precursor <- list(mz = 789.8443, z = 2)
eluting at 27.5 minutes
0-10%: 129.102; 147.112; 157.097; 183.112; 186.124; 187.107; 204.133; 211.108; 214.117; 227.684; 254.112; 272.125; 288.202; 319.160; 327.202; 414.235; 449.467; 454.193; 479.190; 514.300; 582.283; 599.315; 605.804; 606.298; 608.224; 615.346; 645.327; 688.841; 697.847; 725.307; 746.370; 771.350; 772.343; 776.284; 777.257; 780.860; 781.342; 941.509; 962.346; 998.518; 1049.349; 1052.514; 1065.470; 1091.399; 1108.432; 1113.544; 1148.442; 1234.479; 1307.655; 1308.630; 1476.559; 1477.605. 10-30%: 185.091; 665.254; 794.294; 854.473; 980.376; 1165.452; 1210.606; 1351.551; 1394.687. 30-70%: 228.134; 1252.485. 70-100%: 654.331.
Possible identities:
  INVSGQWEGEC(cam)N(deam)GK	near certain
Formula: C65H99N19O25S
Calculated monoisotopic mass: 1577.6780 Da
Error: -2.5 ppm
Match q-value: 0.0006
From protein: Adapter molecule crk (CRK, P46108)
Position in protein: 269-282
Precursor neutral mass: 1577.674 Da
Order not fixed by the main ion series: I1-N2, G9-E10
Interpreted peaks: y1-H2O 129.102 | y1 147.112 | y2-H2O 186.124 | y2-NH3 187.107 | y2 204.133 | b2-NH3 211.108 | internal-NV 214.117 | b2 228.134 | y3 319.160 | b3 327.202 | b4 414.235 | y4 479.190 | b6-NH3 582.283 | b6 599.315 | y6 665.254 | y7-H2O 776.284 | y7 794.294 | y8 980.376 | y9-NH3 1091.399 | y9 1108.432 | y10 1165.452 | y11-H2O 1234.479 | y11 1252.485 | y12 1351.551

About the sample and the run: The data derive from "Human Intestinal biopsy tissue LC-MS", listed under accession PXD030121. Material from Homo sapiens was analysed. Sample conditions: material: colon biopsy tissue; clinical group: severe ulcerative colitis; treatment: none (no infliximab history). The digesting enzyme was trypsin. Instrument: Orbitrap Exploris 480, HCD.